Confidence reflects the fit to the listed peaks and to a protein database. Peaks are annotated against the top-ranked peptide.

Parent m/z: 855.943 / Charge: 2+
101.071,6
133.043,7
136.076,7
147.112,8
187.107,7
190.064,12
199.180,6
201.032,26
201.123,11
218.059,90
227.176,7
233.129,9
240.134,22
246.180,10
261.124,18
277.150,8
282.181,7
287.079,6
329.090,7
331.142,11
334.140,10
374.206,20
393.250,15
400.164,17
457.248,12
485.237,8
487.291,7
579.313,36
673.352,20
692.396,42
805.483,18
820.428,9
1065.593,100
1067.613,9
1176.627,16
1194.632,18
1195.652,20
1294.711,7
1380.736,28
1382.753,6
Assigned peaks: 147.112 -> y1 +K | 246.180 -> y2 +V | 393.250 -> y3 +F | 579.313 -> y5 +GE | 692.396 -> y6 +L | 805.483 -> y7 +I | 1065.593 -> y9 +PY | 1194.632 -> y10 +E | 1380.736 -> y12 +SV | 218.059 -> b2 +GC(+57.02) | 331.142 -> b3 +I | 1176.627 -> y10-H2O | 400.164 -> b4-H2O | 190.064 -> a2 | 187.107 -> SV internal | 199.180 -> IL-CO internal | 201.123 -> IS internal | 227.176 -> IL internal | 233.129 -> PY-CO internal | 261.124 -> PY internal | 334.140 -> GEF internal | 374.206 -> PYI internal | 487.291 -> PYIL internal | 673.352 -> PYILGE internal | 133.043 -> imm. C(cam) | 136.076 -> imm. Y
Putative peptide: GC(+57.02)ISVEPYILGEFVK
ID confidence: 99%
Chemical formula: C79H123N17O23S
Calculated monoisotopic mass: 1709.8698 Da
Intensity explained: 78%
Cleavages seen: 10 of 14
Neutral mass: 1709.871 Da
Residues the ladder does not order: G1-C2, S4-V5, P7-Y8, G11-E12

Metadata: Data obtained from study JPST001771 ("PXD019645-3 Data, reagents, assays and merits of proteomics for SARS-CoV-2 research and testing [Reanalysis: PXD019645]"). Sample details: material: cells. Digestion was done with trypsin. Mass spectrometer: Orbitrap Fusion Lumos.